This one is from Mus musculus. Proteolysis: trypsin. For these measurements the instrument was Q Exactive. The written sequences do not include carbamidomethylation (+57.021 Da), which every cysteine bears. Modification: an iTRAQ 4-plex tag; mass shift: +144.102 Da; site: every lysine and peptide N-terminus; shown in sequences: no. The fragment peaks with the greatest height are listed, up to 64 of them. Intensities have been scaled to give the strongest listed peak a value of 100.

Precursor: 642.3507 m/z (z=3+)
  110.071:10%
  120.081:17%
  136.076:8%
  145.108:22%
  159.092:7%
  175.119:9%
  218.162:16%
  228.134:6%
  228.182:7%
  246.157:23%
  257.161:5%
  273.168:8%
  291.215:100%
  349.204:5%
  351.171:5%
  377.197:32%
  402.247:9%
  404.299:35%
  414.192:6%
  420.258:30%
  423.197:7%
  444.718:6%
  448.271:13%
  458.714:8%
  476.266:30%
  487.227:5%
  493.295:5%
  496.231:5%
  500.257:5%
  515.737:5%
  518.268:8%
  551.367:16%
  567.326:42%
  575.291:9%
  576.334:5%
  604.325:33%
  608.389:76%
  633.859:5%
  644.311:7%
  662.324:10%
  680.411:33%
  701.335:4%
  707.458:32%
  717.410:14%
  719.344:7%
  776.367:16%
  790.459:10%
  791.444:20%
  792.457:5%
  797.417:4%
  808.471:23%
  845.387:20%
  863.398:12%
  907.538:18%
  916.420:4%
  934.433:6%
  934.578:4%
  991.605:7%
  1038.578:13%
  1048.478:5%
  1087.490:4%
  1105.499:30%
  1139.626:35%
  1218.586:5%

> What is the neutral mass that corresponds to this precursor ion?
1924.030 Da, where the mass equals 3 times (m/z − 1.00728).

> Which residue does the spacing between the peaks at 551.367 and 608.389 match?
The residue matching the gap of 57.022 is glycine (G), residue mass 57.021.

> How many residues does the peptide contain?
Peptide length = 19 residues.

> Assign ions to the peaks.
y(1): 291.215
y(2): 404.299
y(3): 551.367
y(4): 608.389
y(5): 707.458
y(8): 934.578
y(9): 991.605
b(1): 273.168
b(4): 518.268
b(5): 575.291
b(6): 662.324
b(7): 719.344
b(8): 776.367
b(9): 863.398
b(10): 934.433
b(12): 1048.478
b(13): 1105.499
b(14): 1218.586
b(4)-18: 500.257
b(6)-18: 644.311
b(7)-18: 701.335
b(9)-18: 845.387
b(10)-18: 916.420
b(13)-18: 1087.490
internal GGL: 228.134
imm. F: 120.081
tag ion: 145.108

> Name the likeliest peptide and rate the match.
QSGTGSGGSAGGGLVGFLK, near certain, 99%

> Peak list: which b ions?
b1, b4, b5, b6, b7, b8, b9, b10, b12, b13 and b14.

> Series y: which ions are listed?
y1, y2, y3, y4, y5, y8 and y9.

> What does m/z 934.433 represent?
m/z 934.433: b(10), the first 10 residues (QSGTGSGGSA), charge 1+.

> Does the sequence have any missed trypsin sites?
Zero missed sites.